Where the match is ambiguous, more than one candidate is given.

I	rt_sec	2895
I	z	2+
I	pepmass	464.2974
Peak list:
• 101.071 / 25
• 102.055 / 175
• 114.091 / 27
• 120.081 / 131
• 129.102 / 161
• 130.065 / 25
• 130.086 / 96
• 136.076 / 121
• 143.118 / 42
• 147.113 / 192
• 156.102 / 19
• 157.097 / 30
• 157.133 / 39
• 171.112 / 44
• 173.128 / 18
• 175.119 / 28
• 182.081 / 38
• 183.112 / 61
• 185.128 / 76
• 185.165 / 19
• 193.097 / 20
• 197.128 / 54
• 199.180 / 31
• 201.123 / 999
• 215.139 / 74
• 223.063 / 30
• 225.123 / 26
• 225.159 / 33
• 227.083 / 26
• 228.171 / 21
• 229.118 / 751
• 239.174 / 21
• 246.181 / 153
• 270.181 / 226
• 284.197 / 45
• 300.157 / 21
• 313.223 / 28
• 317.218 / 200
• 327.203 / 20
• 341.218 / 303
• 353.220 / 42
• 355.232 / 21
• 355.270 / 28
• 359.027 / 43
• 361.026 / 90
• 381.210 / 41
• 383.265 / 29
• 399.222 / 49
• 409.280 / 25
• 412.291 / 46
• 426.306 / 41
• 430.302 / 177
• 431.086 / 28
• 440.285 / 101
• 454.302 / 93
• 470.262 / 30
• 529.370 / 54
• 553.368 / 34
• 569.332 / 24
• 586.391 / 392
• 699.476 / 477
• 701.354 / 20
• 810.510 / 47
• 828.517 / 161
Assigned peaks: 102.055 [Imm-E] | 129.102 [y1-H2O+] | 130.086 [y1-NH3+] | 143.118 [internal-IG-CO] | 147.113 [y1+] | 157.097 [internal-GV] | 157.133 [internal-IA-CO] | 171.112 [internal-IG] | 185.128 [internal-IA] | 201.123 [a2+] | 228.171 [y2-H2O+] | 229.118 [b2+] | 246.181 [y2+] | 270.181 [internal-IGV] | 284.197 [internal-VIA] | 300.157 [internal-EIG] | 317.218 [y3+] | 341.218 [internal-GVIA] | 381.210 [b4-H2O+] | 383.265 [internal-IGVI] | 399.222 [b4+] | 412.291 [y4-H2O+] | 430.302 [y4+] | 529.370 [y5+] | 586.391 [y6+] | 699.476 [y7+] | 810.510 [y8-H2O+] | 828.517 [y8+]
Candidate: VEIGVIAVK, probability 0.99
Calculated mass: 926.5801 Da; Intensity explained: 77%; Backbone bonds with an ion: 8 of 8; Neutral mass: 926.580 Da; Order not shown by the fragments: none

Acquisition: The proteins underwent trypsin digestion. Mass spectrometer Q Exactive HF, fragmentation HCD.